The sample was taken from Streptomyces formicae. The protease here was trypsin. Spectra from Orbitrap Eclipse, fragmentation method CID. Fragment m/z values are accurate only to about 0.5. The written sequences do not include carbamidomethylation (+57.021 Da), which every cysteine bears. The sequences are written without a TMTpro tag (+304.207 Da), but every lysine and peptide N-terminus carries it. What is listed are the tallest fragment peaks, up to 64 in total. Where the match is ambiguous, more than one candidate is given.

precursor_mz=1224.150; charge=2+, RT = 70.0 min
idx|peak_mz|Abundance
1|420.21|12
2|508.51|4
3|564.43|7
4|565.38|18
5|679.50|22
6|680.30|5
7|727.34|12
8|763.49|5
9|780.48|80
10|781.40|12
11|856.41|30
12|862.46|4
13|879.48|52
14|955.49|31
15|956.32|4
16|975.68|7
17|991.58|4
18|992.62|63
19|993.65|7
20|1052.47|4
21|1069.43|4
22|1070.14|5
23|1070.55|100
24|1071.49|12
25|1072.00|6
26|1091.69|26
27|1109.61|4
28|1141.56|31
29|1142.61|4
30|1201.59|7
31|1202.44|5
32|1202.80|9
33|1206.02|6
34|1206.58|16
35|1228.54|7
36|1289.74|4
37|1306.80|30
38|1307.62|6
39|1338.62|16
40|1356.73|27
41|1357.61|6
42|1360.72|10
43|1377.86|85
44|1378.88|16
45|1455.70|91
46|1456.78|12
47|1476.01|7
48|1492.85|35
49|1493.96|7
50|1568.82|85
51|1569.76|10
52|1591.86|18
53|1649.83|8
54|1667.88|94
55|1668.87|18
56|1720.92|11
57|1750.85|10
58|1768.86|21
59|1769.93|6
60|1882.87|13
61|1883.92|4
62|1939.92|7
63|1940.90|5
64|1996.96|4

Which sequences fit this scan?
DSGYEVDASQVLVTNGGK, probability 99%

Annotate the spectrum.
508.51 [y2], 565.38 [y3], 679.50 [y4], 780.48 [y5], 879.48 [y6], 992.62 [y7], 1091.69 [y8], 1306.80 [y10], 1377.86 [y11], 1492.85 [y12], 1591.86 [y13], 1720.92 [y14], 420.21 [b1], 564.43 [b3], 727.34 [b4], 856.41 [b5], 955.49 [b6], 1070.55 [b7], 1141.56 [b8], 1228.54 [b9], 1356.73 [b10], 1455.70 [b11], 1568.82 [b12], 1667.88 [b13], 1768.86 [b14], 1882.87 [b15], 1939.92 [b16], 1996.96 [b17], 763.49 [y5-NH3], 862.46 [y6-NH3], 975.68 [y7-NH3], 1202.80 [y9-NH3], 1289.74 [y10-NH3], 1360.72 [y11-NH3], 1052.47 [b7-H2O], 1338.62 [b10-H2O], 1649.83 [b13-H2O], 1750.85 [b14-H2O], 680.30 [y4 13C], 781.40 [y5 13C], 956.32 [b6 13C], 993.65 [y7 13C], 1071.49 [b7 13C], 1142.61 [b8 13C], 1307.62 [y10 13C], 1357.61 [b10 13C], 1378.88 [y11 13C], 1456.78 [b11 13C], 1493.96 [y12 13C], 1569.76 [b12 13C], 1668.87 [b13 13C], 1769.93 [b14 13C], 1940.90 [b16 13C]

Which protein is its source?
Aminotransferase (KY5_4777c, A0A291QEE0), residues 105 to 122.

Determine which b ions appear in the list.
b1, b3, b4, b5, b6, b7, b8, b9, b10, b11, b12, b13, b14, b15, b16 and b17.